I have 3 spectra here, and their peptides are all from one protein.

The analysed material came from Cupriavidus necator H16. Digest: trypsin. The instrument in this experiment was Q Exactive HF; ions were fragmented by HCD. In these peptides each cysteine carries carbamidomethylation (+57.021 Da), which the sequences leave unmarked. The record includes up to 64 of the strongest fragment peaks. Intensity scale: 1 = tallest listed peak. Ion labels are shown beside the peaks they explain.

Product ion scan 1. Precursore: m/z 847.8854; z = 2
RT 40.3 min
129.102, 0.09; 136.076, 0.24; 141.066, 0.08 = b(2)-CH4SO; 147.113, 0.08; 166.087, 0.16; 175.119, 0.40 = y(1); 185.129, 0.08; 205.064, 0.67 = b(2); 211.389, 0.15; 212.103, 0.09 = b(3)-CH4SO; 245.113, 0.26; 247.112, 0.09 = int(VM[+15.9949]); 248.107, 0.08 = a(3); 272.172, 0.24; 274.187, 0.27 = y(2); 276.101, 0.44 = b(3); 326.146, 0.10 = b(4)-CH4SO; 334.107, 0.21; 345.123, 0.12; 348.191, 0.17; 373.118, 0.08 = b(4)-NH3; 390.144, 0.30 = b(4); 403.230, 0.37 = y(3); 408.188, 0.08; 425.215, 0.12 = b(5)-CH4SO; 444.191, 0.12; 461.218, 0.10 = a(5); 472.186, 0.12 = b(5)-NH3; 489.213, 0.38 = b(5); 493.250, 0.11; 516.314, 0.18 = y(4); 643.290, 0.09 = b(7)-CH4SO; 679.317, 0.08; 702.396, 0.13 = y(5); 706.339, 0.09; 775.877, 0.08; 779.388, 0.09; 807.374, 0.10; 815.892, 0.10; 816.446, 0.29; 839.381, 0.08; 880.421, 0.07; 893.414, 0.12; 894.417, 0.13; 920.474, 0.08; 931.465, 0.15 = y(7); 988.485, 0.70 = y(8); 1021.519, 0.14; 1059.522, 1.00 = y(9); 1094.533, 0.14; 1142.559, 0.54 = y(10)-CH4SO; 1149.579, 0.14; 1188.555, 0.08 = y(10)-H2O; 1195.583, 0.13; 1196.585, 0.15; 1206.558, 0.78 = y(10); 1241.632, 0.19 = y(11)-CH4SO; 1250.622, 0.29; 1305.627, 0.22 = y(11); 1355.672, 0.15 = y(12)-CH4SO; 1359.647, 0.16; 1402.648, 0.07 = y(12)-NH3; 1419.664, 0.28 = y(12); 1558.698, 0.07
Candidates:
#1 M[+15.9949]GANVM[+15.9949]AGDNWIEVR: 99%

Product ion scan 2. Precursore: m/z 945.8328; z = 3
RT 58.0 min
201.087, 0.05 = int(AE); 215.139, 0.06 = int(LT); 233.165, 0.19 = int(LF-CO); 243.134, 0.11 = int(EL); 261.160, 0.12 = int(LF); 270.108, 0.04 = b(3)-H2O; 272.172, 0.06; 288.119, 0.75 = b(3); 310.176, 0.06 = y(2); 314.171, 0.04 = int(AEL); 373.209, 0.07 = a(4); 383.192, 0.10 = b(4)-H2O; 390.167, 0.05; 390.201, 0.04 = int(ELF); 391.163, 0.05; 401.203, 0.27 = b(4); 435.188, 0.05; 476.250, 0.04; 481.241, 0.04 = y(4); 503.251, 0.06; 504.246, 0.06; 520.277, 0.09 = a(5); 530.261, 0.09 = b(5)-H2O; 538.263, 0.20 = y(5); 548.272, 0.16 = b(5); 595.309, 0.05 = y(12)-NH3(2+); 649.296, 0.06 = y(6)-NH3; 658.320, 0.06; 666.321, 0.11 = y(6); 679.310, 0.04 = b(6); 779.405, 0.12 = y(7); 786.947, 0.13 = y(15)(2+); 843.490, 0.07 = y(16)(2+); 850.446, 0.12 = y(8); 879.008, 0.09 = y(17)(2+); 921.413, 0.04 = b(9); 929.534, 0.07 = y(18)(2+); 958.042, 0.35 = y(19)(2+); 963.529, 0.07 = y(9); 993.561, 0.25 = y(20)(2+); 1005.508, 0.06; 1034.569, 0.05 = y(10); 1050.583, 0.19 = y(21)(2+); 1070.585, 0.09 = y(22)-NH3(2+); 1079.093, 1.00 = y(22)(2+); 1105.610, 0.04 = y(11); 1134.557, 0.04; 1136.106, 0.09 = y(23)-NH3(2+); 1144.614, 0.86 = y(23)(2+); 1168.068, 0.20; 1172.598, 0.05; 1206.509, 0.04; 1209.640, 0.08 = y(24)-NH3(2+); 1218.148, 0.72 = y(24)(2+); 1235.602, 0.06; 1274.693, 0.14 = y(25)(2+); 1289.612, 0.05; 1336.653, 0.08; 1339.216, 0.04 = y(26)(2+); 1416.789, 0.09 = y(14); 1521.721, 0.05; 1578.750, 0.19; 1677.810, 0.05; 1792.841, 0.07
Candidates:
#1 SAELFMGNAGTAIRPLTAALALQGGNYK: 99%

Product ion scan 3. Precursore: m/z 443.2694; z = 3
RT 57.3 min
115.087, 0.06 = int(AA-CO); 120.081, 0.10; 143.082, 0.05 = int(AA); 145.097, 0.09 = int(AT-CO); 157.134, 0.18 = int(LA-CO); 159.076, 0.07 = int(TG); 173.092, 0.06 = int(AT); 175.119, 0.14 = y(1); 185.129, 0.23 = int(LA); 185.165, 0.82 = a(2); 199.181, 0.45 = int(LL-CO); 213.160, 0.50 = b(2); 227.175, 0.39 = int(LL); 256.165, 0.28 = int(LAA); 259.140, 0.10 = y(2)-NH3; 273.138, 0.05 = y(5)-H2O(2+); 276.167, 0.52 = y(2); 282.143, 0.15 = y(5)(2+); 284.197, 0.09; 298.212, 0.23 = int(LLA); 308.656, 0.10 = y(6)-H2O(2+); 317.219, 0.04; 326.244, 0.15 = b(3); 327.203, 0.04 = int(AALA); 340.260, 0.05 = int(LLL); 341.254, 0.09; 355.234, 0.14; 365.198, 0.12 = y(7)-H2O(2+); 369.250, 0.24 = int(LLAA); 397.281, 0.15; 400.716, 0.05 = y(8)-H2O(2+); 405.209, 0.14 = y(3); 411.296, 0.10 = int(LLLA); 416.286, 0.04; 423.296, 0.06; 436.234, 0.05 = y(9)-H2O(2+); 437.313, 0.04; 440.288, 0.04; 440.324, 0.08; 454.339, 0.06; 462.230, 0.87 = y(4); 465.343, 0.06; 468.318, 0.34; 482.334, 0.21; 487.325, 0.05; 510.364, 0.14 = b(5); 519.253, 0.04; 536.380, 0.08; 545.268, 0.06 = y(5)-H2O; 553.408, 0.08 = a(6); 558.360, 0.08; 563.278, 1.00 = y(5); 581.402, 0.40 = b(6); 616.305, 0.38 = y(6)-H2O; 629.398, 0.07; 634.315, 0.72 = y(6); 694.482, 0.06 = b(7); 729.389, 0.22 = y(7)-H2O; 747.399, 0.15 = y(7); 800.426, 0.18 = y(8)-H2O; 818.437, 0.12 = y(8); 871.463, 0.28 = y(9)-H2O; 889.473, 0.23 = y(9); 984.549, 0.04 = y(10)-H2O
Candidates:
#1 VLLLAALATGETR: 99%

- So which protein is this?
  3-phosphoshikimate 1-carboxyvinyltransferase (aroA, Q0KDH9).

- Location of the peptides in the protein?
  VLLLAALATGETR (28-40), SAELFMGNAGTAIRPLTAALALQGGNYK (84-111), MGANVMAGDNWIEVR (285-299).

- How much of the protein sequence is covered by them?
  The peptides cover 56 of the 434 residues, i.e. 13%.